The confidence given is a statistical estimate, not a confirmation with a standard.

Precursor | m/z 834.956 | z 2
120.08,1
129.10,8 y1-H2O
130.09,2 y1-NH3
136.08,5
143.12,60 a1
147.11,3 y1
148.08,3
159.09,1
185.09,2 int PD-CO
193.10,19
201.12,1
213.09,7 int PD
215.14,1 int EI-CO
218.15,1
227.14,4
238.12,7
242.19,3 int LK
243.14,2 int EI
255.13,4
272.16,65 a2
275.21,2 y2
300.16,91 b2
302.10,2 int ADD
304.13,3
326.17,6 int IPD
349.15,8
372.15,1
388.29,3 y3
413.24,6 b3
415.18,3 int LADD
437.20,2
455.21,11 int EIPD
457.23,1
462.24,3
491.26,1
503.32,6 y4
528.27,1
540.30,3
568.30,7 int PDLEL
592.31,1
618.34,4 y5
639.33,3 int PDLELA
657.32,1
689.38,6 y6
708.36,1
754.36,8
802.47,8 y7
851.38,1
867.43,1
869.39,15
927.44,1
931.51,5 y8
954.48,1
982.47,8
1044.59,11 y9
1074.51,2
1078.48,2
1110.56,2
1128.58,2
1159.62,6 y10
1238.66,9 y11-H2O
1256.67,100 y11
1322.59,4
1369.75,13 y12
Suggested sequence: [+57.0215]-LEIPDLELADDLKK (0.65); alternatively LE[+57.0215]IPDLELADDLKK (0.10)
Measured neutral mass: 1667.897 Da

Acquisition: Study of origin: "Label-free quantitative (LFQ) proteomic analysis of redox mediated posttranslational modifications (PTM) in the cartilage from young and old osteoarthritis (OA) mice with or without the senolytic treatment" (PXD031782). This one is from Mus musculus. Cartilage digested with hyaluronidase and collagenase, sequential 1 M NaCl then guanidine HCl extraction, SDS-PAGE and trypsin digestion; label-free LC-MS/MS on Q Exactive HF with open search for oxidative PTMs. Recorded for this sample: strain: C57BL/6; material: knee joint cartilage; health: osteoarthritis (anterior cruciate ligament transection). The peptides result from digestion with trypsin. Source instrument: Q Exactive HF.